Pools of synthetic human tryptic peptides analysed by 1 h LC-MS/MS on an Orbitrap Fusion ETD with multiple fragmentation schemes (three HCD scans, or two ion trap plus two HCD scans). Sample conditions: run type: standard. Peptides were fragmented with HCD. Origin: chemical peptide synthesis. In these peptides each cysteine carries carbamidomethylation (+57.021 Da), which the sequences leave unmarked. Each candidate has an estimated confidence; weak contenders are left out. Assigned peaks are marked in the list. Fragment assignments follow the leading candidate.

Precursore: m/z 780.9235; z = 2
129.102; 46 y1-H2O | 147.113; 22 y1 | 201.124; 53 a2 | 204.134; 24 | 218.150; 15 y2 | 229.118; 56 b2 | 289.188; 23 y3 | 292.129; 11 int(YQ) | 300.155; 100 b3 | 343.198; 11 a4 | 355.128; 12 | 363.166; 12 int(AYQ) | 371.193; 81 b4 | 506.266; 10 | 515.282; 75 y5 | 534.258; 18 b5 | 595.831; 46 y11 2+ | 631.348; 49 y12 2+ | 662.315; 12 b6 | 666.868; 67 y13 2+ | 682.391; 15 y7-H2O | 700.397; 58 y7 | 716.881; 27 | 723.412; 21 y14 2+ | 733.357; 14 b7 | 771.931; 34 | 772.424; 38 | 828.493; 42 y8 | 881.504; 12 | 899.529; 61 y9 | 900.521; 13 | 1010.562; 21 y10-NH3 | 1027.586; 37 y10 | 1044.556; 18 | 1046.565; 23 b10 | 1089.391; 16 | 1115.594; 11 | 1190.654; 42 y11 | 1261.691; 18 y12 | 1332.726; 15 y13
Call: DIAAYQAKGKPEAAK
Confidence in the match: 99%
Modifications: none; Monoisotopic mass: 1559.8308 Da; Mass error: +1.1 ppm; Order taken from the database: G9-K10, P11-E12